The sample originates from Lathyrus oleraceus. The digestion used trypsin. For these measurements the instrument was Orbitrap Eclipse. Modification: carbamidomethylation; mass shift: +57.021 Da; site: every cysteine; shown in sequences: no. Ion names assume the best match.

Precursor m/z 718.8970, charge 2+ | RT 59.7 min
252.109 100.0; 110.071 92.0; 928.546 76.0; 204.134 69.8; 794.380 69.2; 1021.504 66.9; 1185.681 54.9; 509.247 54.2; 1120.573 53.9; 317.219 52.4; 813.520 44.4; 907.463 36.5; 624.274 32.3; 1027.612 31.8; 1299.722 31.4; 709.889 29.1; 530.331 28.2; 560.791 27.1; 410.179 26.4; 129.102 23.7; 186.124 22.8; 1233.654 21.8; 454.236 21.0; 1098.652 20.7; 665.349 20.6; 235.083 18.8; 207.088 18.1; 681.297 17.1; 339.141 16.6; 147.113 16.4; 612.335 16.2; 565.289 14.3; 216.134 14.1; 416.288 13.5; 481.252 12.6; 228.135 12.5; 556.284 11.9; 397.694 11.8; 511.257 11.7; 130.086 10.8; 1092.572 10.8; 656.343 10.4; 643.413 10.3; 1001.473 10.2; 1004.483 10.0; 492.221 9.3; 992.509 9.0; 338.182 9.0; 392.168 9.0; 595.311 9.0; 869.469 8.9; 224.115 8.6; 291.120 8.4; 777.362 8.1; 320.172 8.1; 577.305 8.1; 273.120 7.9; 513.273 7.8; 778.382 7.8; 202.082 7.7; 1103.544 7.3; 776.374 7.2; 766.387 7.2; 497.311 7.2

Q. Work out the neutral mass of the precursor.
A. 1435.779 Da. Working: subtract the proton mass 1.00728 from the m/z, then multiply by 2.

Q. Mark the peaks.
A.
| m/z | ion |
|---|---|
| 147.113 | y1 +K |
| 204.134 | y2 +G |
| 317.219 | y3 +I |
| 416.288 | y4 +V |
| 530.331 | y5 +N |
| 643.413 | y6 +I |
| 813.520 | y8 +GL |
| 928.546 | y9 +N(deam) |
| 1027.612 | y10 +V |
| 1098.652 | y11 +A |
| 1185.681 | y12 +S |
| 1299.722 | y13 +N |
| 252.109 | b2 +HN |
| 339.141 | b3 +S |
| 410.179 | b4 +A |
| 509.247 | b5 +V |
| 624.274 | b6 +N(deam) |
| 681.297 | b7 +G |
| 794.380 | b8 +L |
| 397.694 | b8^2 |
| 907.463 | b9 +I |
| 454.236 | b9^2 |
| 1021.504 | b10 +N |
| 511.257 | b10^2 |
| 1120.573 | b11 +V |
| 560.791 | b11^2 |
| 1233.654 | b12 +I |
| 129.102 | y1-18 |
| 130.086 | y1-17 |
| 186.124 | y2-18 |
| 235.083 | b2-17 |
| 392.168 | b4-18 |
| 492.221 | b5-17 |
| 776.374 | b8-18 |
| 1004.483 | b10-17 |
| 1103.544 | b11-17 |
| 224.115 | a2 |
| 481.252 | a5 |
| 766.387 | a8 |
| 709.889 | parent-18^2 |
| 202.082 | int NS |
| 228.135 | int IN |
| 273.120 | int NSA |
| 110.071 | immonium H |

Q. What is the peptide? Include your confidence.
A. HNSAVN(deam)GLINVIGK (almost certain)

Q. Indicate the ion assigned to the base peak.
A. The ion b2 gives the peak at m/z 252.109; it corresponds to the first 2 residues (HN), charge 1+.